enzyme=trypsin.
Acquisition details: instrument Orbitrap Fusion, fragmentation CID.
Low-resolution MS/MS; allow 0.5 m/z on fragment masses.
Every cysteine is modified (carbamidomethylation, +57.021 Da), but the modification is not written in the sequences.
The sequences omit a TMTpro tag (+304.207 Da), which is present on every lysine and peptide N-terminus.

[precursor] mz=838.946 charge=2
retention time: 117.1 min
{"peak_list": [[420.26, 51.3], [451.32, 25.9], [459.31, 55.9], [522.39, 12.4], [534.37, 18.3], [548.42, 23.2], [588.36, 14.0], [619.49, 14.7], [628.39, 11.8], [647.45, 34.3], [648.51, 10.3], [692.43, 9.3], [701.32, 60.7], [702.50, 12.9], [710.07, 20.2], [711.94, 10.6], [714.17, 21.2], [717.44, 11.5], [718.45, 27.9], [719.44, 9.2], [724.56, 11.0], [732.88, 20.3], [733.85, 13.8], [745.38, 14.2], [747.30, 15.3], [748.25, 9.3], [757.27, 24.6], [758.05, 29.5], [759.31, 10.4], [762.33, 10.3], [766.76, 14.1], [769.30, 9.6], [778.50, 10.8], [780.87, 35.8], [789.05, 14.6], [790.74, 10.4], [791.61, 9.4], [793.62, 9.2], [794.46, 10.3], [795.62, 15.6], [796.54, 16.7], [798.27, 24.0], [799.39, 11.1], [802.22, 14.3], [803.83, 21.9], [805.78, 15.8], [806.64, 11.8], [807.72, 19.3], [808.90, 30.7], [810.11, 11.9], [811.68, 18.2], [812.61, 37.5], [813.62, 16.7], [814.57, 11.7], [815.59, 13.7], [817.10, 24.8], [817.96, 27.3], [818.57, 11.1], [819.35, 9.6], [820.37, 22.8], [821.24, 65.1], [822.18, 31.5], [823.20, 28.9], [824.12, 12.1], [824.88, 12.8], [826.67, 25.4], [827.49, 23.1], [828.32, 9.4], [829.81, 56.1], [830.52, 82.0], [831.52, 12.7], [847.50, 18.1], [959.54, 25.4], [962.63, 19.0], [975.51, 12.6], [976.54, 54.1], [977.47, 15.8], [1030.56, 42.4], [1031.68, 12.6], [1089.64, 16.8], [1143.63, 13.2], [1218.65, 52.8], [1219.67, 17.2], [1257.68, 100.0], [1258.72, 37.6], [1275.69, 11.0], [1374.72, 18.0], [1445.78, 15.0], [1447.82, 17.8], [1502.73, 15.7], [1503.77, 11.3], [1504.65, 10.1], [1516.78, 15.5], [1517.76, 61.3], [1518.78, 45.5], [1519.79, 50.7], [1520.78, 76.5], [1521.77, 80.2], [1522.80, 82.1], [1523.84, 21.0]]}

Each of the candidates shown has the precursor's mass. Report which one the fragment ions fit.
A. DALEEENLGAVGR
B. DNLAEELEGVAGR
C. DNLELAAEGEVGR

Choice B, DNLAEELEGVAGR. Count the b and y ions that match: 9 for A, 20 for B and 11 for C.

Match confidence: confident, 99%
Fragment annotation: 420.26 b1 | 459.31 y5 | 534.37 b2 | 588.36 y6 | 619.49 a3 | 647.45 b3 | 648.51 b3 M+1 | 701.32 y7 | 702.50 y7 M+1 | 718.45 b4 | 719.44 b4 M+1 | 829.81 prec-H2O 2+ | 830.52 y8 | 831.52 y8 M+1 | 847.50 b5 | 959.54 y9 | 976.54 b6 | 977.47 b6 M+1 | 1030.56 y10 | 1031.68 y10 M+1 | 1089.64 b7 | 1143.63 y11 | 1218.65 b8 | 1219.67 b8 M+1 | 1257.68 y12 | 1258.72 y12 M+1 | 1275.69 b9 | 1374.72 b10 | 1445.78 b11 | 1502.73 b12 | 1503.77 b12 M+1